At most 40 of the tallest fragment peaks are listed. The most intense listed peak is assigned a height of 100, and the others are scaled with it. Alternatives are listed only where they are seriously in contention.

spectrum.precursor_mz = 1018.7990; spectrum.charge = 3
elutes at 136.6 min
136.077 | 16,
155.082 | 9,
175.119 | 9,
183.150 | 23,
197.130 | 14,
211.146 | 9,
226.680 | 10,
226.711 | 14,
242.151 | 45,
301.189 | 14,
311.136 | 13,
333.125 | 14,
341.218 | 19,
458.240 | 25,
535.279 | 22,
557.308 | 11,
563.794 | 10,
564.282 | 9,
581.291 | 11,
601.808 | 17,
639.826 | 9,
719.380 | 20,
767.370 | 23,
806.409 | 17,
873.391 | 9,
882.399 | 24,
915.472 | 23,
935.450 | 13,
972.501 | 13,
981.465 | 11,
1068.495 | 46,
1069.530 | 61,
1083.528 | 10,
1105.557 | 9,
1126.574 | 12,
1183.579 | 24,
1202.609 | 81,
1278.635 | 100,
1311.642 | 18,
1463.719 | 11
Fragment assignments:
m/z 175.119: y1+
m/z 311.136: b3-H2O+
m/z 333.125: int. M[Oxidation]GQ
m/z 581.291: y4+
m/z 639.826: y10++
m/z 767.370: y5+
m/z 882.399: y6+
m/z 981.465: y7+
m/z 1068.495: y8+
m/z 1278.635: y10+
m/z 1463.719: y12+
Proposed peptide: EAQAAM[Oxidation]EGLNGQDLM[Oxidation]GQPISVDWC[Carbamidomethyl]FVR
Assignment confidence: high
Modified residues: oxidation on M6, oxidation on M15 and carbamidomethylation on C24 | Chemical formula: C129H200N36O44S3 | Error: +2.3 ppm | Explained intensity: 32% | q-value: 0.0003 | Species: Homo sapiens | Precursor neutral mass: 3053.375 Da
Apparently also in the isolation window: ELEQVC[Carbamidomethyl]NPIISGLYQGAGGPGPGGFGAQGPK (3+, m/z 1019.16): y3+ 301.189, y6+ 557.308, y10+ 915.472, y11+ 972.501, y13+ 1126.574

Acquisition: The sample derives from Homo sapiens. The sample: strain: HEK293T; material: nuclear extract; extract: pull-down with biotinylated G4-containing core promoter DNA; treatment: TMPyP4; dose: 20 µM. The enzyme used for digestion was trypsin. Spectra were acquired by HCD fragmentation; the instrument was Orbitrap Exploris 480.